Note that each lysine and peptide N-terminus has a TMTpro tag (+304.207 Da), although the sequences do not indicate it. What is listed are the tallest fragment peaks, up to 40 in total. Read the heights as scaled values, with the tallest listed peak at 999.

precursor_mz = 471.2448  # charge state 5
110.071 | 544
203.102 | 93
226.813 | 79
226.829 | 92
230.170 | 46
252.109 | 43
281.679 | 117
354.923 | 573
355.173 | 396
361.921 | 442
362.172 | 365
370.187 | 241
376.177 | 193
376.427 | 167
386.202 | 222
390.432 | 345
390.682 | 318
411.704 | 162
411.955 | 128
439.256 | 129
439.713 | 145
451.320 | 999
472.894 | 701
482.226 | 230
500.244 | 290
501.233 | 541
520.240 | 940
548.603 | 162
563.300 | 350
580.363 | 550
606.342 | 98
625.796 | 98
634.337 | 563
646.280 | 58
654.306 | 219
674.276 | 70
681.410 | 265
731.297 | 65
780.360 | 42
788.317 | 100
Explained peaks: 451.320 (y1 +K), 580.363 (y2 +E), 681.410 (y3 +T), 563.300 (b2 +EE), 634.337 (b3 +A), 386.202 (b4 2+ +H), 500.244 (b8 2+), 625.796 (b11 2+ +HGG), 654.306 (b12 2+ +G), 482.226 (b13 3+ +H), 501.233 (b14 3+ +G), 520.240 (b15 3+ +G), 281.679 (y2-H2O 2+), 606.342 (a3), 252.109 (int. HGG), 110.071 (H immonium)
Suggested sequence: EEAHGGGGHGGGHGGLTEK (99%)
Formula: C86[13C]14H156N28[15N]4O33
Theoretical neutral mass: 2351.1864 Da
Mass error: +0.5 ppm
Matched intensity: 54%
Bonds covered: 12 of 18
Organism: Bdellovibrio bacteriovorus
Observed mass: 2351.188 Da
Order not shown by the fragments: E1-E2, H9-G11

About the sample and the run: Proteolysis was carried out with trypsin. Run on Orbitrap Fusion Lumos.